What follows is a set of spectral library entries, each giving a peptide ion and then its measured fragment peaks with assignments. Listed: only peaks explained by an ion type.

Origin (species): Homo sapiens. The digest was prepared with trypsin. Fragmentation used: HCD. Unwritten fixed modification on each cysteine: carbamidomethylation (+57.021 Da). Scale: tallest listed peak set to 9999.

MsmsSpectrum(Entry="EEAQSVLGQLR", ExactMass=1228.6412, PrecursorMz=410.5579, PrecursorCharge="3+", mz=[158.094, 171.114, 175.120, 186.089, 198.089, 200.105, 216.100, 241.084, 259.094, 269.127, 271.178, 287.137, 288.206, 293.691, 299.174, 311.137, 312.121, 329.148, 330.133, 399.237, 416.266, 440.182, 456.260, 458.189, 473.287, 527.214, 545.225, 569.344, 586.372, 626.283, 685.443, 772.472], intensity=[300, 141, 1495, 527, 824, 1014, 287, 768, 530, 572, 493, 389, 680, 503, 582, 329, 949, 614, 450, 173, 901, 700, 624, 451, 9999, 1754, 929, 369, 9857, 292, 148, 146], assignment=["y1-NH3", "internal LG", "y1", "internal GQ", "internal QS-H2O", "internal AQ", "internal QS", "b2-H2O", "b2", "internal AQS-H2O", "y2-NH3", "internal AQS", "y2", "y5++", "internal LGQ", "internal EAQ-H2O", "b3-H2O", "internal EAQ", "b3", "y3-NH3", "y3", "b4-H2O", "y4-NH3", "b4", "y4", "b5-H2O", "b5", "y5-NH3", "y5", "b6-H2O", "y6", "y7"])
Est. probability: 99%

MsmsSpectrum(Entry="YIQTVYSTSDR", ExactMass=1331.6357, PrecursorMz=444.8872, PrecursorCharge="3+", mz=[136.077, 157.110, 158.093, 175.120, 249.161, 273.121, 277.156, 290.147, 346.178, 359.169, 360.153, 364.190, 377.180, 405.215, 478.227, 506.264, 547.248, 565.261, 587.323, 710.314, 728.325, 809.381], intensity=[9999, 120, 413, 3307, 3808, 204, 856, 329, 700, 144, 242, 212, 1995, 701, 2196, 498, 351, 3369, 309, 951, 1716, 201], assignment=["immonium Y", "y1-H2O", "y1-NH3", "y1", "a2", "y2-NH3", "b2", "y2", "internal TVY-H2O", "y3-H2O", "y3-NH3", "internal TVY", "y3", "b3", "y4", "b4", "y5-H2O", "y5", "b5-H2O", "y6-H2O", "y6", "y7-H2O"])
Est. probability: 99%

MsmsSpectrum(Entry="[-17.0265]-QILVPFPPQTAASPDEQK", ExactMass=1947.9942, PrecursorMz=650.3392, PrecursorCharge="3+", mz=[120.081, 129.102, 130.086, 147.113, 195.113, 197.128, 213.087, 217.134, 225.124, 226.118, 245.128, 257.160, 258.144, 275.171, 308.651, 310.212, 323.171, 338.207, 342.130, 342.179, 386.204, 404.214, 409.281, 424.218, 437.276, 470.189, 495.258, 519.244, 528.749, 566.294, 577.275, 577.776, 586.284, 616.293, 625.805, 634.810, 703.324, 708.344, 708.842, 756.867, 757.369, 774.362, 845.400, 946.444, 1057.481, 1171.558, 1268.614], intensity=[879, 394, 210, 343, 168, 210, 125, 1244, 171, 257, 1093, 222, 390, 425, 110, 549, 533, 3838, 197, 183, 352, 382, 980, 255, 668, 130, 217, 187, 194, 354, 159, 231, 814, 1180, 1205, 9999, 897, 134, 159, 242, 354, 962, 454, 673, 196, 1019, 720], assignment=["immonium F", "y1-H2O", "y1-NH3", "y1", "internal PP", "a2", "internal PD", "internal PF-CO", "b2", "internal PQ", "internal PF", "y2-H2O", "y2-NH3", "y2", "y5++", "a3", "internal PPQ", "b3", "internal PDE", "internal PFP", "y3-H2O", "y3", "a4", "internal PPQT", "b4", "internal PDEQ", "internal PPQTA", "y4", "y10-H2O++", "internal PPQTAA", "y11-H2O++", "y11-NH3++", "y11++", "y5", "y12-H2O++", "y12++", "y6", "y13++", "y13++ M+1", "y14++", "y14++ M+1", "y7", "y8", "y9", "y10-NH3", "y11", "y12"])
Est. probability: 99%

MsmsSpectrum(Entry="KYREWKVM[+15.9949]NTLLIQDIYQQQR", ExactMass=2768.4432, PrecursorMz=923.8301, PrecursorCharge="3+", mz=[175.121, 303.179, 357.180, 363.136, 431.240, 448.271, 486.781, 495.789, 530.766, 559.299, 569.303, 577.314, 626.328, 667.843, 676.847, 722.363, 724.382, 724.882, 733.389, 763.393, 780.931, 781.417, 789.932, 835.450, 846.476, 846.977, 891.489, 902.498, 910.502, 917.827, 918.158, 950.477, 959.508, 968.018, 990.559, 1024.564, 1061.510, 1078.536, 1097.090, 1106.096, 1170.134, 1191.620, 1287.689, 1304.706, 1417.792], intensity=[1023, 805, 244, 224, 1002, 281, 489, 255, 433, 2242, 609, 461, 939, 411, 1769, 5046, 1347, 1492, 4028, 870, 889, 1666, 6906, 3782, 4058, 4740, 1310, 3107, 1868, 638, 3662, 6604, 551, 1798, 979, 1348, 1326, 9999, 234, 568, 206, 7175, 481, 4531, 1241], assignment=["y1", "y2", "internal IQD", "internal M[+15.9949]NT", "y3", "b3", "b7-H2O++", "b7++", "y8-H2O++", "y4", "b8++", "b4", "b9++", "b10-H2O++", "b10++", "y5", "b11-H2O++", "b11-NH3++", "b11++", "b5", "b12-H2O++", "b12-NH3++", "b12++", "y6", "b13++", "b13++ M+1", "b6", "p-CH4SO+++", "b14++", "p-H2O+++", "p-NH3+++", "y7", "b15-NH3++", "b15++", "b7", "b16++", "y8-NH3", "y8", "y17++", "b17++", "b18++", "y9", "y10-NH3", "y10", "y11"])
Est. probability: 99%

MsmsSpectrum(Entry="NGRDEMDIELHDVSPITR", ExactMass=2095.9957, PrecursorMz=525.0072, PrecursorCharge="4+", mz=[110.072, 175.119, 187.144, 201.123, 215.138, 229.117, 243.655, 251.150, 253.094, 259.140, 276.167, 286.622, 358.160, 366.174, 380.193, 389.249, 426.176, 443.199, 462.748, 486.305, 495.222, 519.291, 555.215, 572.246, 573.336, 574.810, 575.304, 583.817, 640.356, 661.657, 672.406, 686.260, 697.867, 703.289, 713.306, 787.431, 797.838, 801.285, 818.308, 924.498, 1037.571], intensity=[2467, 521, 531, 1809, 576, 594, 3620, 886, 728, 733, 2661, 485, 433, 707, 597, 2536, 492, 688, 6655, 9999, 700, 829, 2140, 4616, 4006, 2412, 838, 3276, 3479, 2544, 2932, 550, 5927, 767, 1695, 6620, 756, 870, 3474, 3269, 731], assignment=["immonium H", "y1", "internal IT-CO", "internal DI-CO", "internal IT", "internal DI", "y4++", "internal LH", "internal HD", "y2-NH3", "y2", "b5++", "internal DIE", "internal LHD", "internal ELH", "y3", "b4-NH3", "b4", "y8++", "y4", "internal ELHD", "y9++", "b5-NH3", "b5", "y5", "y10-H2O++", "y10-NH3++", "y10++", "y11++", "y17+++", "y6", "b6-NH3", "y12++", "b6", "b12++", "y7", "b14-NH3++", "b7-NH3", "b7", "y8", "y9"])
Est. probability: 99%